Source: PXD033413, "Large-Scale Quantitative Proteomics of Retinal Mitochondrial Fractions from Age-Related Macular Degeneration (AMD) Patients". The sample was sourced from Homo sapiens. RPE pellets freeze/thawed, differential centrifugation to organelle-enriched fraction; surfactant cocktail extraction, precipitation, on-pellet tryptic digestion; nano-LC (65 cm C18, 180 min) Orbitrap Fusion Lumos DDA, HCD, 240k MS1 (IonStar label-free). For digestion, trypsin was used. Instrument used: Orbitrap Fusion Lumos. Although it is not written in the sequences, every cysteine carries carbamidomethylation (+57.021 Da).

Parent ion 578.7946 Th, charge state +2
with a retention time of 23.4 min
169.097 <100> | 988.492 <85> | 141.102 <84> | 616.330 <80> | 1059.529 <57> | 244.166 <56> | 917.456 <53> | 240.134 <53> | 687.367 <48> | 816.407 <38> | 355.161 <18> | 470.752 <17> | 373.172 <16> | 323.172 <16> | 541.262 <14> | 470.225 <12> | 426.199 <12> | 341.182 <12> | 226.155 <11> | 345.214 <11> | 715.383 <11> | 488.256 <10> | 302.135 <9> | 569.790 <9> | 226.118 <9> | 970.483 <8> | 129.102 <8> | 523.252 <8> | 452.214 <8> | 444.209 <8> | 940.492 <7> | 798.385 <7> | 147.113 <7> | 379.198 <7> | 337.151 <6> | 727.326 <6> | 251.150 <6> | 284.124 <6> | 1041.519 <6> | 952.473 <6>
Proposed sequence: PAATEAPSSTPK
Confidence in the match: 99%
Modifications: none; Calculated monoisotopic mass: 1155.5772 Da; Error: -2.2 ppm; Intensity explained: 86%; Bonds covered: 9 of 11; Protein's organism: Homo sapiens; Residues whose order the peaks leave open: P7-S9
Annotation:
y1-H2O: 129.102
a2: 141.102
y1: 147.113
b2: 169.097
y2-H2O: 226.155
b3: 240.134
y2: 244.166
ATE-H2O internal: 284.124
ATE internal: 302.135
b4-H2O: 323.172
b4: 341.182
y3: 345.214
AATE internal: 373.172
b5-H2O: 452.214
b5: 470.225
b6-H2O: 523.252
b6: 541.262
prec-H2O²⁺: 569.790
y6: 616.330
y7: 687.367
y8: 816.407
y9: 917.456
y10-H2O: 970.483
y10: 988.492
y11-H2O: 1041.519
y11: 1059.529